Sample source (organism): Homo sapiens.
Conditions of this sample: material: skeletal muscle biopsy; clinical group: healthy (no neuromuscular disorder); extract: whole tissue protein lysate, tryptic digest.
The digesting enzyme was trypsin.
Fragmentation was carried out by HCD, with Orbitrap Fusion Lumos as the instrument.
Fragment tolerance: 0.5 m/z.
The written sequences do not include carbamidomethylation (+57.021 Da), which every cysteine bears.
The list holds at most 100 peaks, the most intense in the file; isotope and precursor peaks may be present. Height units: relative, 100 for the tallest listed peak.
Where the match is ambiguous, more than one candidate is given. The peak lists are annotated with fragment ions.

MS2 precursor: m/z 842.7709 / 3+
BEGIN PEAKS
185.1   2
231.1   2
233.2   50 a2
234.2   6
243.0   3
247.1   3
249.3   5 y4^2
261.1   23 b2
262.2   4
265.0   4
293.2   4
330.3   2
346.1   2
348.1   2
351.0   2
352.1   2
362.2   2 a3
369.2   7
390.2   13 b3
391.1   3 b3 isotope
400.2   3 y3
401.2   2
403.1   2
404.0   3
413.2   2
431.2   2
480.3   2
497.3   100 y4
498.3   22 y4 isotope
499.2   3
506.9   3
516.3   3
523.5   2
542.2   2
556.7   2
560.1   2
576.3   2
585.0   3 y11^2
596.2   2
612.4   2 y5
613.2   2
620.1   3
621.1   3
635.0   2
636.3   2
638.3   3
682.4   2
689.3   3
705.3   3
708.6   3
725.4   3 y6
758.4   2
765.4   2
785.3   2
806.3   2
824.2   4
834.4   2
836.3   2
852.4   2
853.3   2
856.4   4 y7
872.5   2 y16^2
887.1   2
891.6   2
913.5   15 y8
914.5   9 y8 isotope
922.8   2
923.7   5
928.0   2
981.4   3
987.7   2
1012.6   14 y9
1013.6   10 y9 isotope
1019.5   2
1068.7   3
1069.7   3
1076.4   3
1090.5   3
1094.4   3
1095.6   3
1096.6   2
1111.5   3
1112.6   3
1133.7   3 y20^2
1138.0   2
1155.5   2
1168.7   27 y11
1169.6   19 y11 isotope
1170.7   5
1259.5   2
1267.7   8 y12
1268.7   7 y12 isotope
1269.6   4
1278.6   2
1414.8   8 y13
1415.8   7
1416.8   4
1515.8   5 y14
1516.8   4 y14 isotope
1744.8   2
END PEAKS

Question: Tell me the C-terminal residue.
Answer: Lysine (K)

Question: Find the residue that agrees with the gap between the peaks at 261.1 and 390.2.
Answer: Here the gap is 129.1, a match for glutamate (E) with its residue mass of 129.0.

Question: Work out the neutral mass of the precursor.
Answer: The m/z less the proton mass (1.00728), all multiplied by 3, is 2525.291 Da.

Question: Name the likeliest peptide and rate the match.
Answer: {"FLEYETDLTFVGVVGMLDPPRK": "99%"}

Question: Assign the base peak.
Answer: The peak at m/z 497.3 is assigned to y4, which represents the last 4 residues (PPRK), charge 1+.